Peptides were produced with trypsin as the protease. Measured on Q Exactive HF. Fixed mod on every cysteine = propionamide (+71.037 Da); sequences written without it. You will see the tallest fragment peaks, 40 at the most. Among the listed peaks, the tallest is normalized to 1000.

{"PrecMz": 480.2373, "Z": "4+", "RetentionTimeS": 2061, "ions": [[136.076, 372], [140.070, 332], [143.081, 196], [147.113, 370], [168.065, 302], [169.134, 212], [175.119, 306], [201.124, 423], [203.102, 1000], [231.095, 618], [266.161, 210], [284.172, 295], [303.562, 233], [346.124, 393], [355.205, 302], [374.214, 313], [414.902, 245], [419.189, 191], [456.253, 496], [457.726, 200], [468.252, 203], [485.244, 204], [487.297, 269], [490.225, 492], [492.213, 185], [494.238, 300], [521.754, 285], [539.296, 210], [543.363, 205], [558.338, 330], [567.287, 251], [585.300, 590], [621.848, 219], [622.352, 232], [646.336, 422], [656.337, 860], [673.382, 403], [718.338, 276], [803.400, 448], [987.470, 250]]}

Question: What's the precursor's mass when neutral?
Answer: 1916.920 Da = 4 × (m/z − 1.00728).

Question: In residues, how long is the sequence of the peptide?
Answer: Peptide length = 17 residues.

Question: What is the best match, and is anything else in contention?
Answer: TEDLKNSAQQFAETAHK [99%]

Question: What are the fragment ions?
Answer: 147.113 y(1), 203.102 a(2), 231.095 b(2), 266.161 y(2)-H2O, 284.172 y(2), 346.124 b(3), 355.205 y(3), 456.253 y(4), 457.726 y(8)-NH3++, 485.244 b(9)-H2O++, 494.238 b(9)++, 521.754 y(9)-NH3++, 567.287 y(5)-H2O, 585.300 y(5), 656.337 y(6), 803.400 y(7), 987.470 b(9)

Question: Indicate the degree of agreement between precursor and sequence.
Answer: Taking 480.2380 as the calculated m/z, the error equals -1.4 ppm.

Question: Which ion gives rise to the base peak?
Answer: The signal at m/z 203.102 corresponds to a(2), namely the first 2 residues (TE), charge 1+, minus CO.

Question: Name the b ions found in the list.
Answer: b2, b3 and b9.